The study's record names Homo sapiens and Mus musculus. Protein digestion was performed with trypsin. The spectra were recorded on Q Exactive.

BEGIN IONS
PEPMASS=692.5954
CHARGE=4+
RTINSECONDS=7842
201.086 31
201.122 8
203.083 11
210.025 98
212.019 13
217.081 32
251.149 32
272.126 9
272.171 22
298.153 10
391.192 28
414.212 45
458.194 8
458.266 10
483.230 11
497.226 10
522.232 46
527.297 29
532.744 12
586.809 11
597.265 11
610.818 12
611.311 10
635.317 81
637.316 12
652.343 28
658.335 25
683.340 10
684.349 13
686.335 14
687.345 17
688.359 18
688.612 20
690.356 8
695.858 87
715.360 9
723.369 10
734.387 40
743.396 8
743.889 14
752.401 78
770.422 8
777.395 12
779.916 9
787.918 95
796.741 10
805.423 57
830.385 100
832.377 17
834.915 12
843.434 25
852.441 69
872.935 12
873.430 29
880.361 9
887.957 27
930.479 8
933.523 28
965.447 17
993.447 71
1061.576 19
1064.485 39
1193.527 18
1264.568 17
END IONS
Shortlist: {"LHYIMGDYAEALSNQQKAVLMSER": "99%"}
Modified residues: none | Molecular formula: C120H191N33O38S2 | Monoisotopic mass: 2766.3469 Da | Bond coverage: 19 of 23 | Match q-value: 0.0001 | Order not shown by the fragments: L1-H2, N14-Q15, S22-R24
Peak annotations: AE internal (201.086), LS internal (201.122), SE internal (217.081), b2 (251.149), AEA internal (272.126), y3 (391.192), b3 (414.212), b8^2 (497.226), y4 (522.232), b4 (527.297), b9^2 (532.744), y10-NH3^2 (586.809), b10^2 (597.265), y5 (635.317), y11^2 (652.343), b5 (658.335), y12-NH3^2 (687.345), y12^2 (695.858), b6 (715.360), y6 (734.387), y13-H2O^2 (743.396), y13-NH3^2 (743.889), y13^2 (752.401), y14^2 (787.918), y7 (805.423), b7 (830.385), y15-H2O^2 (843.434), y15^2 (852.441), y16^2 (887.957), y8 (933.523), a8 (965.447), b8 (993.447), y9 (1061.576), b9 (1064.485), b10 (1193.527), b11 (1264.568)